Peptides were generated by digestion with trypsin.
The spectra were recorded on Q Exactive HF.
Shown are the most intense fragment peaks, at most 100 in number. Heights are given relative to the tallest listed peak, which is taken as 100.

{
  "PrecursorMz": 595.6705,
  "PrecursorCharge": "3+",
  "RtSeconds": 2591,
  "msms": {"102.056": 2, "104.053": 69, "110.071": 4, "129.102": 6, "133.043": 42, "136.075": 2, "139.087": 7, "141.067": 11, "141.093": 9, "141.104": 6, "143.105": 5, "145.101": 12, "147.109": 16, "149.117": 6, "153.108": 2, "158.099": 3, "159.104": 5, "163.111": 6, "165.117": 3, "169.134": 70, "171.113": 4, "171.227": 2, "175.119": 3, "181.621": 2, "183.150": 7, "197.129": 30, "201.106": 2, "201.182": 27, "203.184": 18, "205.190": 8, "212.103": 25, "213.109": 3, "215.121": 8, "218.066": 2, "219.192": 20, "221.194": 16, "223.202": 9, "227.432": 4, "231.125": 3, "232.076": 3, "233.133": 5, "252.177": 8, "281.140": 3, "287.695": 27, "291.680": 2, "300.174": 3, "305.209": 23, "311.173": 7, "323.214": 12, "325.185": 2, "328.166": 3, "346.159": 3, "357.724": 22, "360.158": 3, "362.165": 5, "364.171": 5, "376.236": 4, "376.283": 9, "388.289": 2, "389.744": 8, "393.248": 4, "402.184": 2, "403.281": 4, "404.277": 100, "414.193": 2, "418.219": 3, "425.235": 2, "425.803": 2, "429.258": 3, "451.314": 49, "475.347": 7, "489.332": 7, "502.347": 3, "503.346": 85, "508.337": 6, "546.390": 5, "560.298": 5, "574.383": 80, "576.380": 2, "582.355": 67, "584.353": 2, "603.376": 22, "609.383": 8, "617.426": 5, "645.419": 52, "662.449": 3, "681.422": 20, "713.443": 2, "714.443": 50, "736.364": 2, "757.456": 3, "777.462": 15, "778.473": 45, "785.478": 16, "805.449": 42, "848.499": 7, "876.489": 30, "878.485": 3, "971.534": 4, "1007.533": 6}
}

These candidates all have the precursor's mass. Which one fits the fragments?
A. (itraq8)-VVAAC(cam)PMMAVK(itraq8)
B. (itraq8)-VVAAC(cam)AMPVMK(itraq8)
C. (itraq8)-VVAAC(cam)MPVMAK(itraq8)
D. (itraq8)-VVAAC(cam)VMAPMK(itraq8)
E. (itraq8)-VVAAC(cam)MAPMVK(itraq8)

Chosen: B ((itraq8)-VVAAC(cam)AMPVMK(itraq8)). Matching b and y ions: 6 for A, 13 for B, 6 for C, 8 for D and 10 for E.

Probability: 99%
Assigned peaks: 451.314: y1; 582.355: y2; 291.680: y2++; 681.422: y3; 778.473: y4; 389.744: y4++; 404.277: b1; 503.346: b2; 574.383: b3; 645.419: b4; 805.449: b5; 876.489: b6; 1007.533: b7; 376.283: a1; 475.347: a2; 546.390: a3; 617.426: a4; 169.134: internal PV-CO; 171.113: internal VA; 197.129: internal PV; 232.076: internal AC(cam); 328.166: internal MPV; 104.053: M immonium; 133.043: C(cam) immonium; 305.209: cleaved tag